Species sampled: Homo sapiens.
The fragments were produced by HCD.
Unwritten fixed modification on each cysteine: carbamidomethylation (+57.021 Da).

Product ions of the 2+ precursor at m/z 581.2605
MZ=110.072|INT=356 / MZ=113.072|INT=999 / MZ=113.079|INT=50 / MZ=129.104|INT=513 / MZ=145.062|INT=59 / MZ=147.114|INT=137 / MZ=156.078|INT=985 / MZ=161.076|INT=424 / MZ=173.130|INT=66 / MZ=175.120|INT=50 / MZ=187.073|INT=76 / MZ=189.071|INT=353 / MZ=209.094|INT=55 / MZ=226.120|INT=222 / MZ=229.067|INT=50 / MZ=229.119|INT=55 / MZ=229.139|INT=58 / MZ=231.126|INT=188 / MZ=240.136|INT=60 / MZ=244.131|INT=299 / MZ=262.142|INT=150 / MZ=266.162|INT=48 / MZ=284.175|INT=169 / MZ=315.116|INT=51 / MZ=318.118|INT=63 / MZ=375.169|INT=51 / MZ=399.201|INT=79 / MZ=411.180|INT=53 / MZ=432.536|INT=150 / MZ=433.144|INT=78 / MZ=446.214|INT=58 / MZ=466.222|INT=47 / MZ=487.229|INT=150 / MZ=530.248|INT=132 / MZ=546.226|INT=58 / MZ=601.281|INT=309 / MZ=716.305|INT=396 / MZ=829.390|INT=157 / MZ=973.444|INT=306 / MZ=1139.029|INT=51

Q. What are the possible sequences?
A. GMGSLDAMDKH (confidence 99%)

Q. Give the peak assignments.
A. 156.078 -> y1, 284.175 -> y2, 399.201 -> y3, 530.248 -> y4, 601.281 -> y5, 716.305 -> y6, 829.390 -> y7, 973.444 -> y9, 487.229 -> y9^2, 189.071 -> b2, 446.214 -> b5, 266.162 -> y2-H2O, 315.116 -> b4-H2O, 161.076 -> a2, 145.062 -> internal GS, 187.073 -> internal DA, 229.119 -> internal LD, 244.131 -> internal DK, 433.144 -> internal DAMD, 110.072 -> imm. H

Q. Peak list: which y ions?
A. y1, y2, y3, y4, y5, y6, y7 and y9.

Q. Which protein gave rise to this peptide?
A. Inosine-5'-monophosphate dehydrogenase 2 (IMPDH2, P12268), residues 413 to 423.

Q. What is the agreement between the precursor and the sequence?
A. We calculate m/z 581.2550, so the error is +9.5 ppm.

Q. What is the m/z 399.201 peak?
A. Assignment for m/z 399.201: y3, i.e. the last 3 residues (DKH), charge 1+.